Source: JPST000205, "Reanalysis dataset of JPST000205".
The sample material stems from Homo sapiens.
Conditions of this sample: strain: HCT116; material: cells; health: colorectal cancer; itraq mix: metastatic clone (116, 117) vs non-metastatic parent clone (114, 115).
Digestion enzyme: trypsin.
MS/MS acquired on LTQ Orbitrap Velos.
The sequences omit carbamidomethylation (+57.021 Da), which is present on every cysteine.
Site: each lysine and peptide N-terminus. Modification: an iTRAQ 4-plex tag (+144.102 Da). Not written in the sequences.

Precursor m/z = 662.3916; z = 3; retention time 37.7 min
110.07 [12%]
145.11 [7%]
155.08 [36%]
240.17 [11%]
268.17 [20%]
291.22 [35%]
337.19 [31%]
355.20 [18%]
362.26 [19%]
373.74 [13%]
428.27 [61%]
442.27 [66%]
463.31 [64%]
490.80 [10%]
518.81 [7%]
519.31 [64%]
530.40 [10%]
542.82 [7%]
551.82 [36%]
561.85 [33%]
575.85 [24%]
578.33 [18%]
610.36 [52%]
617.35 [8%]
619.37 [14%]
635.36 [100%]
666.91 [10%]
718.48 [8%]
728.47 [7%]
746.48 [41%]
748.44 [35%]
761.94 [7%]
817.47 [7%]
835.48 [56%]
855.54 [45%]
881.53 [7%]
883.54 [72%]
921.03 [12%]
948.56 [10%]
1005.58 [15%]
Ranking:
* IKSEHPGLSIGDTAK | 0.99
Modified residues: only the fixed ones
Chemical formula: C79[13C]9H149N22[15N]3O26
Monoisotopic mass: 1984.1319 Da
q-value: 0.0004
Protein match: High mobility group protein B2 (HMGB2, P26583)
Residues: 113-127
Order not fixed by the main ion series: I1-K2, S3-E4
Matched peaks:
110.07 [12%] (imm. H)
145.11 [7%] (intact tag)
155.08 [36%] (int. PG)
240.17 [11%] (none)
268.17 [20%] (int. PGL)
291.22 [35%] (y1)
337.19 [31%] (none)
355.20 [18%] (int. PGLS)
362.26 [19%] (y2)
373.74 [13%] (b4++)
428.27 [61%] (none)
442.27 [66%] (b5++)
463.31 [64%] (y3)
490.80 [10%] (b6++)
518.81 [7%] (none)
519.31 [64%] (b7++)
530.40 [10%] (b2)
542.82 [7%] (y10-H2O++)
551.82 [36%] (y10++)
561.85 [33%] (none)
575.85 [24%] (b8++)
578.33 [18%] (y4)
610.36 [52%] (b9-H2O++)
617.35 [8%] (y5-H2O)
619.37 [14%] (b9++)
635.36 [100%] (y5)
666.91 [10%] (b10-H2O++)
718.48 [8%] (a4)
728.47 [7%] (b4-H2O)
746.48 [41%] (b4)
748.44 [35%] (y6)
761.94 [7%] (b12++)
817.47 [7%] (y7-H2O)
835.48 [56%] (y7)
855.54 [45%] (a5)
881.53 [7%] (none)
883.54 [72%] (b5)
921.03 [12%] (none)
948.56 [10%] (y8)
1005.58 [15%] (y9)